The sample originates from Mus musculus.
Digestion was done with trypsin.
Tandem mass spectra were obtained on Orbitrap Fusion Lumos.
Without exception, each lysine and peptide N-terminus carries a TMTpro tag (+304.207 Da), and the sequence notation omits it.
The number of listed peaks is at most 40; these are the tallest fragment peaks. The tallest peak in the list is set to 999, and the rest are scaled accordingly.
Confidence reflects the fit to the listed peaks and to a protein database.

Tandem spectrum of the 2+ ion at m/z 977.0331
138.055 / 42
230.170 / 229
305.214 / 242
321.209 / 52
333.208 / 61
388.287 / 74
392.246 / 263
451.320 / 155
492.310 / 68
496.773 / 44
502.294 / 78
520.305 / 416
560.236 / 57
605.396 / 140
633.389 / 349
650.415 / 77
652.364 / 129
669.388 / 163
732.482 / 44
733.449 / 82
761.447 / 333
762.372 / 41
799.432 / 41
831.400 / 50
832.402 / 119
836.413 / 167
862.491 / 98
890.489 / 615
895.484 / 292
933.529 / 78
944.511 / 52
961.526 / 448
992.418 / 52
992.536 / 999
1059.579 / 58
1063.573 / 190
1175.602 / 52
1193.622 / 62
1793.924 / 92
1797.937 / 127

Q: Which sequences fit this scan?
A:
- SQLQEAPPEW[Dioxidation]K, good, 90%

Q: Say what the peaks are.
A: 992.536 [y5], 890.489 [b5], 961.526 [b6], 520.305 [b2], 633.389 [b3], 761.447 [b4], 895.484 [y4], 392.246 [b1], 305.214 [intact tag], 1063.573 [y6], 669.388 [y2], 451.320 [y1], 605.396 [a3], 652.364 [y2-NH3], 862.491 [a5], 733.449 [a4], 502.294 [b2-H2O], 933.529 [a6], 492.310 [a2], 496.773 [y5++]

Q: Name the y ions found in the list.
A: y1, y2, y4, y5 and y6.

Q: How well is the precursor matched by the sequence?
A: The calculated value is m/z 977.0323, and the resulting error is +0.8 ppm.

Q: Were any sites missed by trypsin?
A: None were missed.

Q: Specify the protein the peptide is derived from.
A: Fibrinogen alpha chain (Fga, E9PV24), residues 240 to 250.